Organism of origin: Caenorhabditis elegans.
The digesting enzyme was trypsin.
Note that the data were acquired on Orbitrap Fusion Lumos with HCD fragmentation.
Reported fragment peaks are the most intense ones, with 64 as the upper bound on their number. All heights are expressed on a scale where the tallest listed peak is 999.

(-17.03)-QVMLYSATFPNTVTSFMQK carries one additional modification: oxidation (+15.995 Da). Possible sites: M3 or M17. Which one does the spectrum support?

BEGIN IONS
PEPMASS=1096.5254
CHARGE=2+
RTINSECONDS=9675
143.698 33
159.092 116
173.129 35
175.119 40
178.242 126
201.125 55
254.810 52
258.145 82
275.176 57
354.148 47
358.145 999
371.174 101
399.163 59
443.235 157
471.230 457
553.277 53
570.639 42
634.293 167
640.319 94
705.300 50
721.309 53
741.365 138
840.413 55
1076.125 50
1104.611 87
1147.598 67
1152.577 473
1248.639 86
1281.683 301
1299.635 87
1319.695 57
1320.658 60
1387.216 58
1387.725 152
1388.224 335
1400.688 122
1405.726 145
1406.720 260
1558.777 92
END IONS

Placement on M3 fits b3 at 358.145, b4 at 471.230 and y10 at 1152.577; placement on M17 does not. The site turns out to be M3: (-17.03)-QVM(+15.99)LYSATFPNTVTSFMQK.

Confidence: 0.99
Peak identities:
  173.129 int(TV-CO)
  201.125 int(TV)
  258.145 y2-NH3
  275.176 y2
  358.145 b3
  443.235 a4
  471.230 b4
  553.277 y4
  634.293 b5
  640.319 y5
  721.309 b6
  741.365 y6
  840.413 y7
  1152.577 y10
  1299.635 y11
  1400.688 y12
  1558.777 y14